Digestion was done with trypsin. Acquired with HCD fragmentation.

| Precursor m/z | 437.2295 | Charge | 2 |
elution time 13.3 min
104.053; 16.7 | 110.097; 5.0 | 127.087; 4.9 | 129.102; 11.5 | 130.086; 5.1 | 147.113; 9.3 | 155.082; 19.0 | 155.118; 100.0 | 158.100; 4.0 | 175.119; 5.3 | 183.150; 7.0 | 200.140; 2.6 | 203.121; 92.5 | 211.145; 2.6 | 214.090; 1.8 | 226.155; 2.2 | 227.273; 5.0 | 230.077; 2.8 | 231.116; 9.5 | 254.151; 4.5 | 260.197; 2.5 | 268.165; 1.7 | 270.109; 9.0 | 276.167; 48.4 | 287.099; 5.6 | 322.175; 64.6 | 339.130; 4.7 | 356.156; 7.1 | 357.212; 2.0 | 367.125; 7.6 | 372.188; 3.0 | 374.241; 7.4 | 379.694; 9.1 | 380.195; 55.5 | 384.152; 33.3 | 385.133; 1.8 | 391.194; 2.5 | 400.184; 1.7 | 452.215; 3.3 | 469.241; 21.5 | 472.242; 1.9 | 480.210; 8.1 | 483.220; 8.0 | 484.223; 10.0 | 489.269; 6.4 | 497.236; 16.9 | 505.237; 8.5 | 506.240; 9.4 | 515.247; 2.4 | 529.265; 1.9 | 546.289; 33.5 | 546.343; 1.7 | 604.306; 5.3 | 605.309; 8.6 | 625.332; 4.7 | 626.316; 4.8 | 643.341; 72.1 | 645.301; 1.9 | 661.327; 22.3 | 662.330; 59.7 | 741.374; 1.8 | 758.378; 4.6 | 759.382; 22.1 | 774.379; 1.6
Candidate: VMPGDNIK
ID confidence: 99%
Lower-ranked matches: none
Modified residues: none | Chemical formula: C37H64N10O12S | Theoretical neutral mass: 872.4426 Da | Precursor mass error: +2.1 ppm | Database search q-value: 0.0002 | Neutral mass: 872.444 Da | Termini: one end was not made by the enzyme
Fragment ions: 104.053 (immonium M) | 129.102 (y1-H2O) | 130.086 (y1-NH3) | 147.113 (y1) | 203.121 (a2) | 231.116 (b2) | 260.197 (y2) | 270.109 (int(PGD)) | 287.099 (int(GDN)) | 322.175 (y6²⁺) | 357.212 (y3-NH3) | 374.241 (y3) | 384.152 (int(PGDN)) | 400.184 (int(GDNI)) | 472.242 (y4-NH3) | 489.269 (y4) | 497.236 (int(PGDNI)) | 529.265 (y5-NH3) | 546.289 (y5) | 625.332 (y6-H2O) | 626.316 (y6-NH3) | 643.341 (y6) | 774.379 (y7)